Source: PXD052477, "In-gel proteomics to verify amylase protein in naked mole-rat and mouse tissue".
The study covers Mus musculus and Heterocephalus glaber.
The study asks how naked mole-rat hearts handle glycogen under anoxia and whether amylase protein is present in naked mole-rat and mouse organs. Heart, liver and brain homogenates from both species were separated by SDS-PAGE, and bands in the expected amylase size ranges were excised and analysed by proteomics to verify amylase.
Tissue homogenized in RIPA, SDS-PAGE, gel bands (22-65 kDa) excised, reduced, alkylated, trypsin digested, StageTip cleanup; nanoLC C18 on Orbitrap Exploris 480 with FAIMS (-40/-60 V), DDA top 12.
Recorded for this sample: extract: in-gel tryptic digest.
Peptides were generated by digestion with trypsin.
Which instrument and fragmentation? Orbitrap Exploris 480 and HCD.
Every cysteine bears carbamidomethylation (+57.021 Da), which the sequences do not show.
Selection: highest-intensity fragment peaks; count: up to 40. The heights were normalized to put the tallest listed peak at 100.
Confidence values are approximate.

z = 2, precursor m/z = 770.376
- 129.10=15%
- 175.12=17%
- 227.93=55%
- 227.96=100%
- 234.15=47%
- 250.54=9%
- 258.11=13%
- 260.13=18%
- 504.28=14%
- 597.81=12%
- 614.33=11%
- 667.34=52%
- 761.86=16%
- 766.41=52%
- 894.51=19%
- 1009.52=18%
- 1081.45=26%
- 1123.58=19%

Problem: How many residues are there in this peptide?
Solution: The peptide has 13 residues.

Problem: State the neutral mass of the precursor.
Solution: 1538.737 Da. Working: subtract the proton mass 1.00728 from the m/z, then multiply by 2.

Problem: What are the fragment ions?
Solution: y1 = 175.12, y4 = 504.28, y10++ = 597.81, y5 = 667.34, p-NH3++ = 761.86, y6 = 766.41, y7 = 894.51, y8 = 1009.52, y9 = 1123.58

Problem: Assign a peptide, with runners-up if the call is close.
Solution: [Gln->pyro-Glu]-QFSANDKVYTVER [99%]